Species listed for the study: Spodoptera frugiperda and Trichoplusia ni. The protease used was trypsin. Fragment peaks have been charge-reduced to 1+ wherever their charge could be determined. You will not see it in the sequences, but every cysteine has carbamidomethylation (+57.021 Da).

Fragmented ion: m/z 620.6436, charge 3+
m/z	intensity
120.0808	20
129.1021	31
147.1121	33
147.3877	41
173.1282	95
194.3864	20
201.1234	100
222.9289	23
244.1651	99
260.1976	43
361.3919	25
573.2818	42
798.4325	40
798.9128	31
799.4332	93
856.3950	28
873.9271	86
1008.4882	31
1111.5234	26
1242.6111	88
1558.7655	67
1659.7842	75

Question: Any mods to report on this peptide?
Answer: Yes. Modification list: oxidation on M13.

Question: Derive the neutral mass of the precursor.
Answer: Take the m/z, subtract 1.00728, multiply what remains by 3, and you get 1858.909 Da.

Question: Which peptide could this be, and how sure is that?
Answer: LSTSQTPHGQTSM(+15.99)LDLK
Confidence: high

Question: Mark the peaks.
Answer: 201.1234 b(2), 173.1282 a(2), 1242.6111 y(11), 873.9271 y(16)^2, 1659.7842 y(15), 1558.7655 y(14), 260.1976 y(2), 573.2818 y(10)^2, 147.1121 y(1), 1008.4882 y(9), 129.1021 y(1)-H2O

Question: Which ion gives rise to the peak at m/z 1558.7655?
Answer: The signal at m/z 1558.7655 is annotated y(14): the last 14 residues (SQTPHGQTSMLDLK), charge 1+.